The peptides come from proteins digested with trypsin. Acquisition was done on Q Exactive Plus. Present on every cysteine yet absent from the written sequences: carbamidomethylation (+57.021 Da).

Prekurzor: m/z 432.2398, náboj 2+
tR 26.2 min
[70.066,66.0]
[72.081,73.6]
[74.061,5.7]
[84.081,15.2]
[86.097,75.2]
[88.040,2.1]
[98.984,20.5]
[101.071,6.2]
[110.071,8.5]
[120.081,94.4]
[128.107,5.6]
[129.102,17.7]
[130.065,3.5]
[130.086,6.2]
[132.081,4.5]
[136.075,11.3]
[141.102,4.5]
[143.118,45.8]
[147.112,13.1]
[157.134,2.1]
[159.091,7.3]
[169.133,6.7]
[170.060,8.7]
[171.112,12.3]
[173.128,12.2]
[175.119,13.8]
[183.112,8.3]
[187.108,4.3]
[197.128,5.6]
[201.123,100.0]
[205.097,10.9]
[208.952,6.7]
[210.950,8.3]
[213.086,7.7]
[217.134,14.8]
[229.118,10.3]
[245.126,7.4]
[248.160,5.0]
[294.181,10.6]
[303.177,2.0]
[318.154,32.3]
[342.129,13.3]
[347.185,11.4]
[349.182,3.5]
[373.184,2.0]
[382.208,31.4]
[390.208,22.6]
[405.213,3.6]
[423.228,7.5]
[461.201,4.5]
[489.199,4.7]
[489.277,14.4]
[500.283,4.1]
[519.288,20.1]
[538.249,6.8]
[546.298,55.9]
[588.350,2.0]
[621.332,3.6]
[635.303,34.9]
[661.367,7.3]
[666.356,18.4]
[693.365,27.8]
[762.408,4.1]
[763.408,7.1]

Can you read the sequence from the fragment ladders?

A neutral mass of 862.465 Da follows from the precursor at m/z 432.2398 with charge 2+.

y series read C-terminus first; origin at water plus a proton (19.018):
y1 175.119: +156.101 = R
y2 303.177: +128.058 = Q
y3 390.208: +87.031 = S
y4 489.277: +99.069 = V
y5 546.298: +57.021 = G
y6 693.365: +147.067 = F
Intact peptide (MH+) less the final y ion: 170.11 = possibly A + V, or G + L/I (order not shown)

Together the steps give <170.11>FGVSQR, with each open stretch written as its mass.

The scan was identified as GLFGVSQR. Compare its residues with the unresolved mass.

170.11 = GL (calculated 170.106)
Total: 862.466 Da calculated, 862.465 Da from the precursor.

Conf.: almost certain, 99%
Explained peaks:
175.119: y1
303.177: y2
390.208: y3
489.277: y4
546.298: y5
693.365: y6
347.185: y6(2+)
171.112: b2
373.184: y3-NH3
143.118: a2
187.108: internal VS
205.097: internal FG
72.081: immonium V
86.097: immonium L/I
101.071: immonium Q
120.081: immonium F